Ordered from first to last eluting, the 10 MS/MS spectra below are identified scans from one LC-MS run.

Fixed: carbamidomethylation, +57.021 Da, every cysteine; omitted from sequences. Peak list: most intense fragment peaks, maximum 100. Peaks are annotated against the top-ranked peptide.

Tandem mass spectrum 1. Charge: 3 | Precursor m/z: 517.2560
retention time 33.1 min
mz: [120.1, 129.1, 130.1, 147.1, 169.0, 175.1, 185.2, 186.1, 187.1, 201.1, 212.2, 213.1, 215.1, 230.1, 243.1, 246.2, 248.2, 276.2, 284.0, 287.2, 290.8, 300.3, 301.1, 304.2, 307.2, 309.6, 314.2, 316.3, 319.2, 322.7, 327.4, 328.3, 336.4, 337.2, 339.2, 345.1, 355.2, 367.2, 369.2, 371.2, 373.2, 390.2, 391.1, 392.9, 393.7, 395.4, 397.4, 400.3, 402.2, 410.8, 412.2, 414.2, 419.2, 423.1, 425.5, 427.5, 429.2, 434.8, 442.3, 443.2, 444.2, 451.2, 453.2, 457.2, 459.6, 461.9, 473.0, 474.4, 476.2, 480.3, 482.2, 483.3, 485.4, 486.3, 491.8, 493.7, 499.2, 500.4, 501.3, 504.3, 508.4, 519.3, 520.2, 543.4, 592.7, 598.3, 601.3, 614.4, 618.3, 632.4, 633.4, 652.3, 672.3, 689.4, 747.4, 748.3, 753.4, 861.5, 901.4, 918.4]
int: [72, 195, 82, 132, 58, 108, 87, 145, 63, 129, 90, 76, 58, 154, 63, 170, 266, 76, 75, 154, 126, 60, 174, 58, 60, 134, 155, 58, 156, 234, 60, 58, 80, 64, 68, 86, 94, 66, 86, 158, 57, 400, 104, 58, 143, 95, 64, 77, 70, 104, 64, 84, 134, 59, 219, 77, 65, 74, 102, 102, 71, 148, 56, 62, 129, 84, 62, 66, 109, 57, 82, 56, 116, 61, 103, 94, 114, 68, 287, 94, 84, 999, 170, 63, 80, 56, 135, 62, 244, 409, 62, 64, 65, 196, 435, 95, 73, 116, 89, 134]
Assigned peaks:
- y5, 519.3
- y7, 747.4
- y6, 632.4
- y4, 390.2
- y5-H2O, 501.3
- y2, 248.2
- b5, 618.3
- b6, 689.4
- y1-H2O, 129.1
- y5 13C, 520.2
- y3, 319.2
- y2-H2O, 230.1
- b5-NH3, 601.3
- b8, 918.4
- y1, 147.1
- y8, 861.5
- a4, 476.2
- y7 13C, 748.3
- b4, 504.3
- b2, 276.2
- a1, 120.1
- b7^2, 402.2
- y6 13C, 633.4
- y6-H2O, 614.4
Match: M[+15.9949]KDLNANDIEAATK
Match confidence: 99%
Formula: C63H108N18O25S; Calculated mass: 1548.7454 Da; From protein: Large ribosomal subunit protein uL11 (rplK, A0A147IZ10); Stretches of unproven order: M1-K2, D3-L4

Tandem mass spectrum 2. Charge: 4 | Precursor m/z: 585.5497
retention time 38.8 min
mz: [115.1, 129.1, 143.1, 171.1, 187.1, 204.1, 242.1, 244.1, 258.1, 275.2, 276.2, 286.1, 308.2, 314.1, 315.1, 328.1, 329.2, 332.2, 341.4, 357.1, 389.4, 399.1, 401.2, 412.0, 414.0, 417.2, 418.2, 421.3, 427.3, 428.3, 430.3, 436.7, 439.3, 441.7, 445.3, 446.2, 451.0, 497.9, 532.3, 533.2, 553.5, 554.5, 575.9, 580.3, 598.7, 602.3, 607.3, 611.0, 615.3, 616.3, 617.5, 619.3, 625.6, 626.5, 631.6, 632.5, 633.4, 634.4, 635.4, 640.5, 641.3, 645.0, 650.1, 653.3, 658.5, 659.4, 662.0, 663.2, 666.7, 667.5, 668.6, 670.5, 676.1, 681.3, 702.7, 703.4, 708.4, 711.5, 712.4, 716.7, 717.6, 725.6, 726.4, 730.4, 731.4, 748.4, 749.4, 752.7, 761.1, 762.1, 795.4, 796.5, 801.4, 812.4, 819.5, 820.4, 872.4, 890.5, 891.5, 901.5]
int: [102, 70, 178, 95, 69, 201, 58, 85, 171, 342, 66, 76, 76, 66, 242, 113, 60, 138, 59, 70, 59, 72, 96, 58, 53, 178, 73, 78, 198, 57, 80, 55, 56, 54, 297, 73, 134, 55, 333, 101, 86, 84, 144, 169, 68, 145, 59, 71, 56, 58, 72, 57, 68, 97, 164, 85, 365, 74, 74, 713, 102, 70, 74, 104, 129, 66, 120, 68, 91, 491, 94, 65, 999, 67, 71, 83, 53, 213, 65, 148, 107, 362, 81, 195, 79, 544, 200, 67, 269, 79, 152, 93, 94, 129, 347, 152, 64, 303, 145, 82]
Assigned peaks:
- b12^2, 676.1
- b11^2, 640.5
- y7, 748.4
- y6, 633.4
- b13^2, 725.6
- y8, 819.5
- b2, 275.2
- y5, 532.3
- y9, 890.5
- y4, 445.3
- b14^2, 761.1
- y2, 204.1
- y7 13C, 749.4
- y4-H2O or b11^3, 427.3
- y7-H2O, 730.4
- b4, 417.2
- b5, 580.3
- y8 13C, 820.4
- b7, 795.4
- y9 13C, 891.5
- b10^2, 575.9
- y3, 332.2
- a6, 653.3
- y5 13C, 533.2
- y8-H2O, 801.4
- y6 13C, 634.4
- y4 13C, 446.2
- y2-NH3, 187.1
- b6, 681.3
- y9-H2O, 872.4
- y6-NH3, 616.3
- y6-H2O, 615.3
Match: HHAAYTNKLNEAVAADTSLQGK
Match confidence: 99%
Formula: C100H159N31O34; Calculated mass: 2338.1666 Da; Stretches of unproven order: K8-N10, G21-K22

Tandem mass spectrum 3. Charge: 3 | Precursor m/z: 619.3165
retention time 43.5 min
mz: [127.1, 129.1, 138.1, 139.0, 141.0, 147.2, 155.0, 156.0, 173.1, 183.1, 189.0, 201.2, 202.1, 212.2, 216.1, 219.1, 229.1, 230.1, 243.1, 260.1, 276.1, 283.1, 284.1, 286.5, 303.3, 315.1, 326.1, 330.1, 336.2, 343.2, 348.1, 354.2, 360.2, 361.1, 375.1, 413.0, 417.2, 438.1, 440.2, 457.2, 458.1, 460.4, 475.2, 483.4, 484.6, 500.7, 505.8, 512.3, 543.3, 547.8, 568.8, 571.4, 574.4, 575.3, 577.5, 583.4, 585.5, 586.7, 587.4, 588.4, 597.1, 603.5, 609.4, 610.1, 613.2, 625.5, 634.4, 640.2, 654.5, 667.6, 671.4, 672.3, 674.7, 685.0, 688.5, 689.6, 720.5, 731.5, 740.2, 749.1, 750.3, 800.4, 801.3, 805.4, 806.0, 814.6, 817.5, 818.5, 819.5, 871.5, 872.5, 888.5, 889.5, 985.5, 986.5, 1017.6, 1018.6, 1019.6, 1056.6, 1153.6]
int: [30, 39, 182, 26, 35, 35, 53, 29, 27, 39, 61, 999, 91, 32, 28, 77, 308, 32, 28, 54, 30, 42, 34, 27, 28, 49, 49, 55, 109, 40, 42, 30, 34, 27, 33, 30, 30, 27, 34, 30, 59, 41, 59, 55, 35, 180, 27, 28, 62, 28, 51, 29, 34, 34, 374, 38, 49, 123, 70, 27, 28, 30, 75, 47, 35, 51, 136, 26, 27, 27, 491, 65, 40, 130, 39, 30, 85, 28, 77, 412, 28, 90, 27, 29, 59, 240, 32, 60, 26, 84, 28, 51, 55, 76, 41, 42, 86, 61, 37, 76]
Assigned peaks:
- a2, 201.2
- y6, 671.4
- y15^2, 749.1
- y11^2, 577.5
- b2, 229.1
- y16^2, 814.6
- y12^2, 634.4
- y13^2, 685.0
- y6^2, 336.2
- y7, 800.4
- y14^2, 720.5
- y8, 871.5
- y11, 1153.6
- y6 13C, 672.3
- y1-H2O, 129.1
- y1, 147.2
- y5, 574.4
- b3, 360.2
- b4, 417.2
- y8 13C, 872.5
- y2, 303.3
- y7 13C, 801.3
Match: DIMGATNPANAEPGTIRK
Match confidence: 99%
Formula: C77H130N24O27S; Calculated mass: 1854.9258 Da; Stretches of unproven order: D1-I2, P8-N10, G14-I16

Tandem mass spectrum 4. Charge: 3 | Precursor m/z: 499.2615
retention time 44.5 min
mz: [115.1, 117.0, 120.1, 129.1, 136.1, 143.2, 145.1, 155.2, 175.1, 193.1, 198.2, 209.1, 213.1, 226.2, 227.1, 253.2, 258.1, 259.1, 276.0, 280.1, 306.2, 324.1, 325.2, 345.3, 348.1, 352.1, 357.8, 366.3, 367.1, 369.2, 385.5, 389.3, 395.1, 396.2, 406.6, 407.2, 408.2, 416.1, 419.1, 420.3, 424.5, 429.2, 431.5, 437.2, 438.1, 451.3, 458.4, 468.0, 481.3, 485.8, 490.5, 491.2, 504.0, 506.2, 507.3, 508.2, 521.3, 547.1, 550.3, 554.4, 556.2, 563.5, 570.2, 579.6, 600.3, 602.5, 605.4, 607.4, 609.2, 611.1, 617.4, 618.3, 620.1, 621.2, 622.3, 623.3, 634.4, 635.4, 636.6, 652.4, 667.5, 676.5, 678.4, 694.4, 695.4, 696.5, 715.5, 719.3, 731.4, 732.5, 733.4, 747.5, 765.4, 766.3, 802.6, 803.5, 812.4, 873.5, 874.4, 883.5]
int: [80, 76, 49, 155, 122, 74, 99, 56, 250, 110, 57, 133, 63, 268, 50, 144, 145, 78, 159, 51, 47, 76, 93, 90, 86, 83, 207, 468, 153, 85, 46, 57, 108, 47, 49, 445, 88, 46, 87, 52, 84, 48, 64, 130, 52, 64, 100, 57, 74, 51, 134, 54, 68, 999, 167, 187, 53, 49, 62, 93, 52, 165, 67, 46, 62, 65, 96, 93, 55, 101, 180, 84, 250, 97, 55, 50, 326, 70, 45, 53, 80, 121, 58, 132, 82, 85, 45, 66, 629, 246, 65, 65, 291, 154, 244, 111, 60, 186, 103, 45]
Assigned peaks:
- y4, 506.2
- y6, 731.4
- y6^2, 366.3
- y3, 407.2
- y5, 634.4
- b8, 765.4
- y11^2, 620.1
- y1, 175.1
- y6 13C, 732.5
- y7, 802.6
- y8, 873.5
- y4 13C, 507.3
- y10^2, 563.5
- y2, 276.0
- b8 13C, 766.3
- b3, 258.1
- b7, 694.4
- y8^2, 437.2
- y12^2, 676.5
- y7 13C, 803.5
- y8 13C, 874.4
- b12^2 or y11-H2O^2, 611.1
- b2, 145.1
- y3 13C, 408.2
- b7^2, 348.1
- a2, 117.0
- y5 13C, 635.4
Match: SGIIDHAAPQVMTR
Match confidence: 99%
Formula: C63H106N20O20S; Calculated mass: 1494.7613 Da; From protein: Protein-disulfide reductase DsbD family protein (N4G62_14935, A0ABU5LTS4); Stretches of unproven order: S1-G2, D5-H6

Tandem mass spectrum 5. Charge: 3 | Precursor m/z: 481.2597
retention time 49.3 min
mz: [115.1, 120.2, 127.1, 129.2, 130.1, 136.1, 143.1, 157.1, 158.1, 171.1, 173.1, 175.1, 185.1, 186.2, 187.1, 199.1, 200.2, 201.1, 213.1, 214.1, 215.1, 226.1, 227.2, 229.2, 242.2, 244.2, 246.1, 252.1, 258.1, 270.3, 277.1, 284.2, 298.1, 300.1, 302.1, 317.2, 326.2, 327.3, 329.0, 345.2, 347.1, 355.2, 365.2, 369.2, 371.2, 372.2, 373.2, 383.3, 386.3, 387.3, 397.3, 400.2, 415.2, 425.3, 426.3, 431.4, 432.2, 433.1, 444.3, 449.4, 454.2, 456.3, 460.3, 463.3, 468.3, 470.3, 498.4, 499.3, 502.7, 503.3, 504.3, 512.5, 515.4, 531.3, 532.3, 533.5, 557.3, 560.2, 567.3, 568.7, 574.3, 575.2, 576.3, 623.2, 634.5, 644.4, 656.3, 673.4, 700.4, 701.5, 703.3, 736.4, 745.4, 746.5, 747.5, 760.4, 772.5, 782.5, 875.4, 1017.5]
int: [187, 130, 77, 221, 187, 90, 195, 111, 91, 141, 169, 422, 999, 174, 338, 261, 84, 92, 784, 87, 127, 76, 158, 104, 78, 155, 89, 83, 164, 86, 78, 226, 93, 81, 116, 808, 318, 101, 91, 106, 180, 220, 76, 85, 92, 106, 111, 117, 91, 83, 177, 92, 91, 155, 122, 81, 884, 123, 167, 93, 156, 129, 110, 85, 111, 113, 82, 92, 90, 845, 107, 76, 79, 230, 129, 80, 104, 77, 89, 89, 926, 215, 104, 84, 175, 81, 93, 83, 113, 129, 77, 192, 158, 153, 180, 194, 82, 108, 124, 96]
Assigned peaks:
- a2, 185.1
- y6, 574.3
- y4, 432.2
- y5, 503.3
- y3, 317.2
- b2, 213.1
- y1, 175.1
- b3, 326.2
- y6 13C, 575.2
- y8, 760.4
- b14^2, 634.5
- b4, 425.3
- y9, 875.4
- y4 13C, 433.1
- b10^2, 470.3
- y1-H2O, 157.1
- y5 13C, 504.3
- y2-NH3, 229.2
- y11, 1017.5
- y4-NH3, 415.2
- b6, 567.3
- y2, 246.1
- y3-NH3, 300.1
- y7, 703.3
Match: VILVAADGEAADAAR
Match confidence: 99%
Formula: C61H104N18O22; Calculated mass: 1440.7573 Da; From protein: Agmatine deiminase family protein (N4G62_13685, A0ABU5LTP6); Stretches of unproven order: V1-I2

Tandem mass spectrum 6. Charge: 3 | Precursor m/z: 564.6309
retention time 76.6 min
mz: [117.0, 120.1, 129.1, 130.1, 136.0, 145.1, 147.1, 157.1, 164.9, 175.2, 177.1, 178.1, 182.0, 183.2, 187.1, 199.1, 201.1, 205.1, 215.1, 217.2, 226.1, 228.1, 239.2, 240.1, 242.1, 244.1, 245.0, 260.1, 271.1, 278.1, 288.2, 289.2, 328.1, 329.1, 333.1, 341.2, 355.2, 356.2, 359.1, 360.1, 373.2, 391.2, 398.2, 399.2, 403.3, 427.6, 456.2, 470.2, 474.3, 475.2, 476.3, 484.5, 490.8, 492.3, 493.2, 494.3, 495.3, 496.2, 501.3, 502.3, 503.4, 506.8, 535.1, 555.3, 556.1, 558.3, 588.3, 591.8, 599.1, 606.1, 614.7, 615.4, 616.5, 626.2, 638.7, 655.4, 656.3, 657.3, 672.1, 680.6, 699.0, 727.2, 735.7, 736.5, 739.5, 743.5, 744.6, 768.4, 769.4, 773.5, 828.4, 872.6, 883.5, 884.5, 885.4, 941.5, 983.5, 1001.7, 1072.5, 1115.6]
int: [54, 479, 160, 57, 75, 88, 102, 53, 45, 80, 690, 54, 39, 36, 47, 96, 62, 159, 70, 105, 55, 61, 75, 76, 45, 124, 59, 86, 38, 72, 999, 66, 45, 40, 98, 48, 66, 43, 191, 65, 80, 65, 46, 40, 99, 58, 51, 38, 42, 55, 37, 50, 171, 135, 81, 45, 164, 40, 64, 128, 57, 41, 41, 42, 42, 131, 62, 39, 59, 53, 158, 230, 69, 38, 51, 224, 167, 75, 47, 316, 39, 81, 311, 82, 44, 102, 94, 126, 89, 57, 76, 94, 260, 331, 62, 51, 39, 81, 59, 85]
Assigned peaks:
- y2, 288.2
- a2, 177.1
- F immonium, 120.1
- y11^2, 680.6
- y5, 615.4
- b2, 205.1
- y10^2, 614.7
- y8-H2O^2, 492.3
- y9^2, 558.3
- y4, 502.3
- y6, 743.5
- y3, 403.3
- b3, 333.1
- y7, 872.6
- y9, 1115.6
- y8, 1001.7
- y1, 175.2
- y5 13C, 616.5
- y8^2, 501.3
- y4 13C, 503.4
- b8^2, 475.2
- y2-NH3, 271.1
Match: GFQMINEEKLVDLR
Match confidence: 99%
Formula: C74H122N20O23S; Calculated mass: 1690.8712 Da; Stretches of unproven order: G1-F2

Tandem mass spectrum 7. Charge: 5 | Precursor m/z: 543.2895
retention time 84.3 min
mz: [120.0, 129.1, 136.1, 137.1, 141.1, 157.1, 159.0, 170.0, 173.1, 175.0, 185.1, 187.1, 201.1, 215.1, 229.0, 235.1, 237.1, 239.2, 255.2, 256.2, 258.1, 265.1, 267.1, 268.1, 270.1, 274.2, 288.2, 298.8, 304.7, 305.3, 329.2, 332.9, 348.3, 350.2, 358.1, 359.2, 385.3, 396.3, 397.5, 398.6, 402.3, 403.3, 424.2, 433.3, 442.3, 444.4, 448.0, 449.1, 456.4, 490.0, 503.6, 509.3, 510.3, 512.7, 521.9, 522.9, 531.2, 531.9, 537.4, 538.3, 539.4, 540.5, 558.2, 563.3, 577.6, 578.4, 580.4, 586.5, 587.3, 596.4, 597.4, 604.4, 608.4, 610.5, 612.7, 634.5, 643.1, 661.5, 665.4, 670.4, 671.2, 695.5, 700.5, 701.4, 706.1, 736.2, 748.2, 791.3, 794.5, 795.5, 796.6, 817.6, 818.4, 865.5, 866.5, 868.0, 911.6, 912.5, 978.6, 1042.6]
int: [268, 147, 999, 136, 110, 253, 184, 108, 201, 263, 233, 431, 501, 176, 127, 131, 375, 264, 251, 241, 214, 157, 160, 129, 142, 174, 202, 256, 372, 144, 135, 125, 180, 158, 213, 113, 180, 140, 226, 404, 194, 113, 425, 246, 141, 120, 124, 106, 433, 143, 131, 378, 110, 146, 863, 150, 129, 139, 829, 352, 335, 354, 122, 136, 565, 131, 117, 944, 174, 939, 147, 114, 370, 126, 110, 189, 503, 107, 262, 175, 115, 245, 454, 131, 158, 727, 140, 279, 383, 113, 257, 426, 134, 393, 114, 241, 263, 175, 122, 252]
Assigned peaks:
- Y immonium, 136.1
- y10^2, 586.5
- y5, 596.4
- y9^2, 521.9
- b5, 537.4
- y13^2, 736.2
- y11^2, 643.1
- y12^2, 700.5
- y8^2, 456.4
- y14^2, 817.6
- b4, 424.2
- b9, 865.5
- b8, 794.5
- b6^2, 304.7
- b6, 608.4
- b11^2, 540.5
- b5 13C, 538.3
- b2-NH3, 239.2
- y8, 911.6
- b7, 665.4
- y7, 796.6
- y1-H2O, 157.1
- y9, 1042.6
- b9^2, 433.3
- y6, 695.5
- y15^2, 868.0
- y3, 402.3
- y3-NH3, 385.3
- y8 13C, 912.5
- y2, 274.2
- y5 13C, 597.4
- b10^2, 490.0
- a4, 396.3
- b10, 978.6
- a6, 580.4
- b9 13C, 866.5
- b8 13C, 795.5
Match: VRPALAGEALTYADIEMDTVGHKVR
Match confidence: 99%
Formula: C118H194N34O37S; Calculated mass: 2711.4065 Da; From protein: Phosphate regulon transcriptional regulatory protein PhoB (phoB, A0A147I0F8); Stretches of unproven order: V1-A4, G21-H22, V24-R25

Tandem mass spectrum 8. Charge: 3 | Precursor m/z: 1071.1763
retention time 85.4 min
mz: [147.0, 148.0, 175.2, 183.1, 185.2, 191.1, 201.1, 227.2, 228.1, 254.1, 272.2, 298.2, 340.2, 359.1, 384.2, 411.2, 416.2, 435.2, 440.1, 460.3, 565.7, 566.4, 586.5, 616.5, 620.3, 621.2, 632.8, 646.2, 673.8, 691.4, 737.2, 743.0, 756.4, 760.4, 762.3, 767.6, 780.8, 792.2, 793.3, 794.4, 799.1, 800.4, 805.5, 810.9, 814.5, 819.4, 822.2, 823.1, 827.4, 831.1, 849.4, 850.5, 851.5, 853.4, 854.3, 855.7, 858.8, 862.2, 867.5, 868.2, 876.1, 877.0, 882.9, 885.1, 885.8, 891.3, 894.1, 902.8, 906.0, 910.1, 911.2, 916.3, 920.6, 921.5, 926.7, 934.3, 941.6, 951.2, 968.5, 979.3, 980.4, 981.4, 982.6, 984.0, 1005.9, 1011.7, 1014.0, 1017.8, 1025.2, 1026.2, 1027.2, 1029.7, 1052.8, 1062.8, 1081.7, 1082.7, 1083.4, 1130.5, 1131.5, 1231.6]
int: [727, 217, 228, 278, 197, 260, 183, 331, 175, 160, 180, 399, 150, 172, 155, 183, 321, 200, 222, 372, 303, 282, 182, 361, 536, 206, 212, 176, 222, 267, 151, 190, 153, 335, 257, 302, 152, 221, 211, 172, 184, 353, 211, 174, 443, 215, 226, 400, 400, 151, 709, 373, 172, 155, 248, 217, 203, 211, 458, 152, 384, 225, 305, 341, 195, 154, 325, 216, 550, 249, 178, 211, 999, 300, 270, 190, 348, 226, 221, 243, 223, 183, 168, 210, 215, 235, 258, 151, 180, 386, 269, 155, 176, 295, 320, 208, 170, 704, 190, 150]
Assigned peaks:
- y10, 920.6
- y9, 849.4
- y12, 1130.5
- y6, 620.3
- y17^2, 823.1
- y9 13C, 850.5
- y13^2, 616.5
- b16^2, 941.6
- b15^2, 885.1
- y4, 416.2
- y10 13C, 921.5
- y7, 691.4
- y8, 762.3
- y1, 175.2
- y6 13C, 621.2
- y12 13C, 1131.5
- y2, 272.2
- y3, 359.1
- y2-H2O, 254.1
- y13, 1231.6
Match: LDGNYNFYNHNNTSNIVTPIASAAGFGSPR
Match confidence: 99%
Formula: C141H207N41O46; Calculated mass: 3210.5119 Da; From protein: TonB-dependent receptor (N4G62_11075, A0ABU5LRL9); Stretches of unproven order: L1-T13, S14-N15, P19-I20, G25-F26

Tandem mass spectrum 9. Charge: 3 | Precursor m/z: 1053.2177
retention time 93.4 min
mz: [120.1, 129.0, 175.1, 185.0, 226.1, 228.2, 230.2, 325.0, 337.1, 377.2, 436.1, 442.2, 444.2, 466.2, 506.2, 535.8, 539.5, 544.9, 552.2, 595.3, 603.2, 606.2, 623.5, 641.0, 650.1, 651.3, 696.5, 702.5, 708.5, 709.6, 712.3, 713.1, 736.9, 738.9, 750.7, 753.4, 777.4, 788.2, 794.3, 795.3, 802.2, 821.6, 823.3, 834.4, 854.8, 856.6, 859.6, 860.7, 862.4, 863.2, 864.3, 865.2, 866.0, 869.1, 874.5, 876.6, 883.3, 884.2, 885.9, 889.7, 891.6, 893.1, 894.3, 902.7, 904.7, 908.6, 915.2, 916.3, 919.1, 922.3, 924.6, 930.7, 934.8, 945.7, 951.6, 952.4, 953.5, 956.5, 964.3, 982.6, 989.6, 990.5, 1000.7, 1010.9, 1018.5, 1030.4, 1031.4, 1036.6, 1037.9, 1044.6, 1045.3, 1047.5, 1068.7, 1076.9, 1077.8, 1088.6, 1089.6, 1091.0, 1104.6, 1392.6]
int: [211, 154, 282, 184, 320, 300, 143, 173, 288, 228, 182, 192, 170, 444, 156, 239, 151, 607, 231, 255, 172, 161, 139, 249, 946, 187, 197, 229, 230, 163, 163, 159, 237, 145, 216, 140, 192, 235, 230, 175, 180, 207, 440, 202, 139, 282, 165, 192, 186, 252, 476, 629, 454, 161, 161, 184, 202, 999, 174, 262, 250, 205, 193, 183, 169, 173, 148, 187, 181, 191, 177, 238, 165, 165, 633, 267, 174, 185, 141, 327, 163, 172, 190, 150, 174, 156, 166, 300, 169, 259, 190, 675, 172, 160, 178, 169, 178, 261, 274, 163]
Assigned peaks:
- y12^2, 650.1
- precursor-H2O^3, 1047.5
- y9, 951.6
- b18^2, 865.2
- y10^2, 544.9
- y8, 864.3
- b10, 982.6
- b3, 228.2
- y1, 175.1
- y9 13C, 952.4
- b19^2, 930.7
- b16^2, 794.3
- y3, 377.2
- F immonium, 120.1
- y18^2, 919.1
- b5, 444.2
- y10 or y21^2, 1088.6
- b2, 129.0
Match: AGVESIAVVRPELAPPAAMPLHSPAFGDMAR
Match confidence: 99%
Formula: C140H225N39O40S2; Calculated mass: 3156.6212 Da; From protein: YbhB/YbcL family Raf kinase inhibitor-like protein (N4G62_10325, A0ABU5LR82); Stretches of unproven order: A1-G2, E4-S5, I6-R10, P11-L13, A14-P16, P20-L21, P24-D28, M29-A30

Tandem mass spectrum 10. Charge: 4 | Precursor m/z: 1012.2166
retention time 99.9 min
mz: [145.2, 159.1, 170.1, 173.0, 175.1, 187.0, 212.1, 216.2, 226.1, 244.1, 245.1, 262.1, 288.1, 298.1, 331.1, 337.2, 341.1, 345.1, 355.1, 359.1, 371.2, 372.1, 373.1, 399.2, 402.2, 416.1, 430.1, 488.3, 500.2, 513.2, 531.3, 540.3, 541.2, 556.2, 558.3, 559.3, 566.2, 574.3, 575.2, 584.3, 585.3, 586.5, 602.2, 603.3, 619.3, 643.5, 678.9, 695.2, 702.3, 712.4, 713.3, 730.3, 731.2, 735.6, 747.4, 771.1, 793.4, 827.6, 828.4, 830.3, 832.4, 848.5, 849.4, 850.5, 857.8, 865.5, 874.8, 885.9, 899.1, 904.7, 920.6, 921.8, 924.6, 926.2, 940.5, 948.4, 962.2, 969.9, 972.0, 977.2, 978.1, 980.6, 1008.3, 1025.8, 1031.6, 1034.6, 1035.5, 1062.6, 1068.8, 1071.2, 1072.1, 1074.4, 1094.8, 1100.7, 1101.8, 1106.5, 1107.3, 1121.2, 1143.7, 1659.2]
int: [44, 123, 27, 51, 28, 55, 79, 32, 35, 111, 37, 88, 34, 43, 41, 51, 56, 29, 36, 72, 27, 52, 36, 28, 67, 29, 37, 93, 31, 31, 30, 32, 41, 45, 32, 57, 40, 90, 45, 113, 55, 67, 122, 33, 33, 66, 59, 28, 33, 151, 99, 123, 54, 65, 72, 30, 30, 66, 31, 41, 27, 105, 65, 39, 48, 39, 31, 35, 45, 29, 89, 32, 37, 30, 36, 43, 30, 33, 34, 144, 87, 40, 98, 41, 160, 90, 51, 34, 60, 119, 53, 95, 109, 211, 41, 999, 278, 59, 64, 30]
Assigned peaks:
- y29^3, 1106.5
- b7-H2O, 712.4
- W immonium, 159.1
- b7, 730.3
- b6, 602.2
- y19^2, 1071.2
- b6-H2O, 584.3
- y2-H2O, 244.1
- y8, 848.5
- y4, 488.3
- a6, 574.3
- y9, 1034.6
- y17^2, 920.6
- y2, 262.1
- b3-H2O, 212.1
- b4, 359.1
- y7, 747.4
- y8 13C, 849.4
- y5, 559.3
- b4-H2O, 341.1
- b6-H2O 13C, 585.3
- b7 13C, 731.2
- b2, 173.0
- y9 13C, 1035.5
- b6 13C, 603.3
- b5, 416.1
- y1, 175.1
Match: ATGEGWQPQYSFTTDHVWDADLALANHWTSTAPESR
Match confidence: 99%
Formula: C180H253N49O59; Calculated mass: 4044.8303 Da; From protein: Arylamine N-acetyltransferase (N4G62_13615, A0ABU5LSZ1); Stretches of unproven order: A1-T2, G3-E4, P8-V17, W18-D19, A20-H27, S30-T31, P33-E34

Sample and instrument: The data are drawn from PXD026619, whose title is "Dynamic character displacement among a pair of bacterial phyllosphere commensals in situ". Organisms in this study: Rhizobium sp. Leaf68 and Sphingomonas sp. Leaf257. Cell pellets lysed in urea with sonication, reduced, alkylated, trypsin digested, C18 desalted; analysed by nanoUPLC on Orbitrap Fusion Tribrid, 3% ACN/0.1% FA resolubilization. Peptides were produced with trypsin as the protease. Instrument used: Orbitrap Fusion. Fragmentation used: HCD. Expect fragment mass errors of up to 0.5 m/z.